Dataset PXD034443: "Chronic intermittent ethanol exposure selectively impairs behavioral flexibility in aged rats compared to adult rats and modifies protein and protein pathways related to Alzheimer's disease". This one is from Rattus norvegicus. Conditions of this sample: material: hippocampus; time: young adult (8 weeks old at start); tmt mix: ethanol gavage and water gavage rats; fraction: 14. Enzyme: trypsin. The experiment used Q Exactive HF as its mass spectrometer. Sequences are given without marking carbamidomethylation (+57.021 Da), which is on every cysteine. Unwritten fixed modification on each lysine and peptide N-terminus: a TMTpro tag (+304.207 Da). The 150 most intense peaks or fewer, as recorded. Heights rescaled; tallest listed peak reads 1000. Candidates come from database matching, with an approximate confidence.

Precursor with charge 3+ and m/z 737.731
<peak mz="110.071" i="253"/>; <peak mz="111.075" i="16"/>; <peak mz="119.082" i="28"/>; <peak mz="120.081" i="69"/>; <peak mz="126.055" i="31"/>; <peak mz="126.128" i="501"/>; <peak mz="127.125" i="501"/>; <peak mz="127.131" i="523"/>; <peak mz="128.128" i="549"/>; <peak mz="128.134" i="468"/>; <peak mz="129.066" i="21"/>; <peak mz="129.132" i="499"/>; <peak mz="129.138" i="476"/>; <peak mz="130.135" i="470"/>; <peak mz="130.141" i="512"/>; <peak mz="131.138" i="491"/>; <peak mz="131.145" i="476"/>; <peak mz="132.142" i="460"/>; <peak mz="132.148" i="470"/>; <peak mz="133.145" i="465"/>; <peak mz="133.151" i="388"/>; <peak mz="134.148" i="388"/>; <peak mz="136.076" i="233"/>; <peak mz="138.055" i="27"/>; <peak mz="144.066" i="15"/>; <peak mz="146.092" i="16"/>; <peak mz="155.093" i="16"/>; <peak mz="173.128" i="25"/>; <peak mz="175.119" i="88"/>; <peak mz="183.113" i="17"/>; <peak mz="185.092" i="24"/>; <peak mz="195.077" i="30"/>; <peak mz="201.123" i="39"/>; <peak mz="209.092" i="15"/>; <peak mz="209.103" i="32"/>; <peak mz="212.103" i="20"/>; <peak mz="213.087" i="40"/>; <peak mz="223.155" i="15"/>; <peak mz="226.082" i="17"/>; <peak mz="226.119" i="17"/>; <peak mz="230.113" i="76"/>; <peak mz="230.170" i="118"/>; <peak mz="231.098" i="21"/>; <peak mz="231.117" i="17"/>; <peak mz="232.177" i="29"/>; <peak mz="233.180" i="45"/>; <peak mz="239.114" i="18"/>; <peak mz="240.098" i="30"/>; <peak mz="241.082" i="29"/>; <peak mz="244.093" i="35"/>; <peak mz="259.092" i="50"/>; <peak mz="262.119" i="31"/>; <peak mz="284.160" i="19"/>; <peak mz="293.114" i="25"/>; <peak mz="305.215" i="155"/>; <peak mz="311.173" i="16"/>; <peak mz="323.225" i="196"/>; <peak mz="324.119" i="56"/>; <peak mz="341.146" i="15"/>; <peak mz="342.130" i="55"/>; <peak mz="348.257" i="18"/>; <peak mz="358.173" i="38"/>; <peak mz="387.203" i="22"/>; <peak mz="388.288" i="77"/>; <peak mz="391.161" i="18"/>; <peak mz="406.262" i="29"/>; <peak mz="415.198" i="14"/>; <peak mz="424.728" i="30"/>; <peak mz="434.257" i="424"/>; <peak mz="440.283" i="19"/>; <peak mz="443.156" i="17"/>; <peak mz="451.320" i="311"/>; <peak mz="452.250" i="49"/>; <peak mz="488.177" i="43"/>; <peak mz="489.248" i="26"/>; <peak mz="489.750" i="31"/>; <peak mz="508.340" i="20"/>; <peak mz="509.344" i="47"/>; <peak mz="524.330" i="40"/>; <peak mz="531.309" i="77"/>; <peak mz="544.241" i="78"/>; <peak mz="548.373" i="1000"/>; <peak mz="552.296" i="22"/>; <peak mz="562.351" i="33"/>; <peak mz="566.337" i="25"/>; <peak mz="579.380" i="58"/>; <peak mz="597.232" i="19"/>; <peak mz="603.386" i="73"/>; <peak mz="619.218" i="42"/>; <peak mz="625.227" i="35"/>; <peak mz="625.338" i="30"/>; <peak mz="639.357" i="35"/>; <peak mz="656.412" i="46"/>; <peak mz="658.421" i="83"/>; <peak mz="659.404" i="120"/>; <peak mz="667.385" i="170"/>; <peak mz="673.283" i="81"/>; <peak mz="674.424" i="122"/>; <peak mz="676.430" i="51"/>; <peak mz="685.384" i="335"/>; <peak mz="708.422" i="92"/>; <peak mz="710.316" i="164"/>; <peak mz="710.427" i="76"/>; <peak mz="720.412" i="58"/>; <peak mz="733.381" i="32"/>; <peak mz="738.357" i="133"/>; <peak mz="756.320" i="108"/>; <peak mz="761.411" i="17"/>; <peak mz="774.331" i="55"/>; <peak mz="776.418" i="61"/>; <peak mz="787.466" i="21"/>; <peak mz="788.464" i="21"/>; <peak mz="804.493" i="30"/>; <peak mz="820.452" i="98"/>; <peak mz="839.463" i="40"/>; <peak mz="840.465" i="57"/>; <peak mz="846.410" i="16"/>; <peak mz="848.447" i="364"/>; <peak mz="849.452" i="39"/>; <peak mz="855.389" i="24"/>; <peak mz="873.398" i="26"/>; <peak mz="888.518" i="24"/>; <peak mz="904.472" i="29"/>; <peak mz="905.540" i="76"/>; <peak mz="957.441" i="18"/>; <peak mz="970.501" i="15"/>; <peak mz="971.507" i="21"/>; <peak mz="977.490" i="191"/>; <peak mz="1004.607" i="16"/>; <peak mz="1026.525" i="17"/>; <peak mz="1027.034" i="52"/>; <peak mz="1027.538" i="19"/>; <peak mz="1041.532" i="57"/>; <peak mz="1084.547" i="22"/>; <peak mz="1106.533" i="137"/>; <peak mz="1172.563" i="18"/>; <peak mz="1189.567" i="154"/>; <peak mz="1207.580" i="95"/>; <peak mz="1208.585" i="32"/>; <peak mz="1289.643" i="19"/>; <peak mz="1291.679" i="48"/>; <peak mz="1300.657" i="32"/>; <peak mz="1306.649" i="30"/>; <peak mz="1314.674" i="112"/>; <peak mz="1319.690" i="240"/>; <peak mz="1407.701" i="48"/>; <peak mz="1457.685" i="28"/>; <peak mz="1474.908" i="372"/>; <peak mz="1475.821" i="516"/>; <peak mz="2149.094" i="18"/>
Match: EPPGYEETVTQQPK
Assignment confidence: very high
Mods: only the fixed ones; Monoisotopic mass: 2210.1716 Da; Backbone bonds with an ion: 12 of 13; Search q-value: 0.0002; Observed mass: 2210.171 Da; Stretches of unproven order: P3-G4
Fragment annotation: y2 548.37; reporter 128.13; reporter 127.13; reporter 130.14; reporter 127.13; reporter 126.13; reporter 129.13; reporter 131.14; reporter 129.14; reporter 131.15; reporter 130.14; reporter 132.15; reporter 128.13; reporter 133.15; reporter 132.14; b1 434.26; reporter 134.15; reporter 133.15; b5 848.45; b4 685.38; y1 451.32; Imm-Y 136.08; b6 977.49; tag ion 305.22; b8-H2O 1189.57; b7 1106.53; y3-NH3 659.40; a5 820.45; b8 1207.58; y3-H2O 658.42; PPGYEE internal 673.28; PPGYE internal 544.24; b2 531.31; TQ internal 230.11; y5 905.54; y3 676.43; EE internal 259.09; b10 1407.70; ET-H2O internal 213.09; b5 isotope 849.45; TV internal 201.12; TQQ internal 358.17; b8 isotope 1208.59; b9 1306.65; y4 804.49; EE-H2O internal 241.08; a1 406.26; YE internal 293.11; TV-CO internal 173.13; y5-NH3 888.52; ET internal 231.10; y4-NH3 isotope 788.46; y4-NH3 787.47; TQ-H2O internal 212.10; QP internal 226.12; TV-H2O internal 183.11; TQ internal isotope 231.12; y6 1004.61; PPGY internal 415.20